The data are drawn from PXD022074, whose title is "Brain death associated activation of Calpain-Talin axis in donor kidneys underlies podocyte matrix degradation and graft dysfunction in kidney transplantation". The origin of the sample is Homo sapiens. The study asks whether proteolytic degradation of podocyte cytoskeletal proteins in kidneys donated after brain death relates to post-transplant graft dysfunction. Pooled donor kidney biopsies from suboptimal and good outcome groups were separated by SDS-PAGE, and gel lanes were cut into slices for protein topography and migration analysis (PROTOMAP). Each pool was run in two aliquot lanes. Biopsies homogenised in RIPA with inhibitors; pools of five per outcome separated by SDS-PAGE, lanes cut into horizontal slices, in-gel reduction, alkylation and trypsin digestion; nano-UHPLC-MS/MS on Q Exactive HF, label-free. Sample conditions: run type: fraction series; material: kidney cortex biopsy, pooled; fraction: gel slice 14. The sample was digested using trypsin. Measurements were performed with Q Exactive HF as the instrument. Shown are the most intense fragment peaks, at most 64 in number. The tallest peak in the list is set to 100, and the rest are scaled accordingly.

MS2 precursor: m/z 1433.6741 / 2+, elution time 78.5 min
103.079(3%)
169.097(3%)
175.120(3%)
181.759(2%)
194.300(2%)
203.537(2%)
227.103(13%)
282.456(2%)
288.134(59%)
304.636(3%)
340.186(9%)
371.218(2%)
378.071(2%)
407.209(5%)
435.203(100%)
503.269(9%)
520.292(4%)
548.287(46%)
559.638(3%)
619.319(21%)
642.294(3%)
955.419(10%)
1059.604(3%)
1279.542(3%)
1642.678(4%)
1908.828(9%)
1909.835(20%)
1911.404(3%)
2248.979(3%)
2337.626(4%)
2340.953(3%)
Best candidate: (+26)-FNFLAPELPAVSEFSTSETMGHSADR
Confidence: about even, 40%
Precursor neutral mass: 2865.334 Da
Peak labels: 169.097: internal AP; 175.120: y1; 227.103: internal PE; 288.134: b2; 340.186: internal PEL; 407.209: a3; 435.203: b3; 520.292: a4; 548.287: b4; 619.319: b5; 642.294: y6; 1908.828: y18